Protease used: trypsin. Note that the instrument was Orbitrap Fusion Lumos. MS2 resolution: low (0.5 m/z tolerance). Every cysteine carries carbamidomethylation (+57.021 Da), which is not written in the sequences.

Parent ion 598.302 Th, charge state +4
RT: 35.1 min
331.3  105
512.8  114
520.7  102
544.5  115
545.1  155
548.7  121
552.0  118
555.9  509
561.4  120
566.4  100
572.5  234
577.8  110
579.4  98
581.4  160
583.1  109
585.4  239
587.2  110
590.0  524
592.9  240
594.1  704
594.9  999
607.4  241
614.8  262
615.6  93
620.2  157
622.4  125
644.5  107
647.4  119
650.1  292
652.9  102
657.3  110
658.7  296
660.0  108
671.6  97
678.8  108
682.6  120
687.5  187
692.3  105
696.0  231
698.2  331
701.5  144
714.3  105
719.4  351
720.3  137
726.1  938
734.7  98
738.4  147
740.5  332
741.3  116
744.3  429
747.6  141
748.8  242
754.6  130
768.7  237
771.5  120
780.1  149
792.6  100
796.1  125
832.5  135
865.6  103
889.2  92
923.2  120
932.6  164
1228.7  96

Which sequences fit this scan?
CGSLDNIHHKPGGGQIEVKSEK (confidence 99%)

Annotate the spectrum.
  544.5 y15(3+)
  566.4 y11(2+)
  590.0 y5
  594.1 precursor-H2O(4+)
  614.8 y12(2+)
  647.4 b6
  658.7 b12(2+) or y18(3+)
  687.5 b13(2+)
  719.4 y6
  720.3 y6 iso1
  744.3 y21(3+)
  747.6 y14(2+)
  780.1 b15(2+)
  832.5 y7
  1228.7 y12

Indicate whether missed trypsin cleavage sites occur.
1 left uncut: after K19.